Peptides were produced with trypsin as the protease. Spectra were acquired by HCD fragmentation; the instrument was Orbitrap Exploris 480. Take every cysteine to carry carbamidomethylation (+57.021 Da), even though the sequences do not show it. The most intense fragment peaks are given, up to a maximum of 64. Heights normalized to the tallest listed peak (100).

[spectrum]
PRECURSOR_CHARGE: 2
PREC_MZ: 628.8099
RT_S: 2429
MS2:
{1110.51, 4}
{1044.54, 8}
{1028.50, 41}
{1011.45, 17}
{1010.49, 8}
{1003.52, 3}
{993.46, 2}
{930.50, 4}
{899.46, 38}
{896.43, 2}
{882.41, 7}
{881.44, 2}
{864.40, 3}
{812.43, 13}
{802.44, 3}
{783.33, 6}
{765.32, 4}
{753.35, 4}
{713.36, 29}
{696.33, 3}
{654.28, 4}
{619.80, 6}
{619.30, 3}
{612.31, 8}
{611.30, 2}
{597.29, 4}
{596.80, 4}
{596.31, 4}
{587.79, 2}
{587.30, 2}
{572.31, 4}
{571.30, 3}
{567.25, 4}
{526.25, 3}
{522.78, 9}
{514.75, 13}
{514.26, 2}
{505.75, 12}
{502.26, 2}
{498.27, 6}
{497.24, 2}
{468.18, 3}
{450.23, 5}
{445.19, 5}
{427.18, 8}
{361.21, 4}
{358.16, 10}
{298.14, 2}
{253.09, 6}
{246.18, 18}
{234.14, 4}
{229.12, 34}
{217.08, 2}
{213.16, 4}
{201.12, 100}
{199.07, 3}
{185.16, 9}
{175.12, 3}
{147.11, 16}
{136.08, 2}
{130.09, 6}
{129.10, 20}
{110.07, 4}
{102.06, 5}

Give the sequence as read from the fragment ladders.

A precursor at m/z 628.8099 with charge 2+ means a neutral mass of 1255.605 Da.

Take water plus a proton (19.018) as the start and read the y series from the C-terminus:
y1 147.11: +128.09 = K
y2 246.18: +99.07 = V
y3 361.21: +115.03 = D
y4 498.27: +137.06 = H
y5 612.31: +114.04 = N
y6 713.36: +101.05 = T
y7 812.43: +99.07 = V
y8 899.46: +87.03 = S
y9 1028.50: +129.04 = E
Delta (MH+ - last y): 228.11 = a mass that would fit D + L/I, or E + V, or M + P

b ladder, starting at 1.007 for a proton, read from the N-terminus:
b2 229.12: +228.11 = a mass that would fit D + L/I, or E + V, or M + P
b3 358.16: +129.04 = E
b4 445.19: +87.03 = S
b(n) 1110.51: +665.32 = a stretch of undetermined residues
What is left from the last b ion to MH+ less water: 128.09 = K

From these steps alone: [228.11]ESVTNHDVK.

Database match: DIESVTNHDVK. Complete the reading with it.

DI accounts for the 228.11 gap (calc. 228.111).
The peptide's calculated mass is 1255.604 Da.

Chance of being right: 0.99
Annotation: Imm-E 102.06 | Imm-H 110.07 | y1-H2O 129.10 | y1-NH3 130.09 | y1 147.11 | ES-H2O internal 199.07 | a2 201.12 | ES internal 217.08 | b2 229.12 | y2 246.18 | HD internal 253.09 | b3 358.16 | y3 361.21 | b4-H2O 427.18 | b4 445.19 | y8²⁺ 450.23 | TNHD internal 468.18 | y4 498.27 | y9-H2O²⁺ 505.75 | y9²⁺ 514.75 | b5-H2O 526.25 | y10²⁺ 571.30 | y5 612.31 | p-H2O²⁺ 619.80 | y6-NH3 696.33 | y6 713.36 | y7 812.43 | y8-H2O 881.44 | y8 899.46 | y9-H2O 1010.49 | y9 1028.50 | b10 1110.51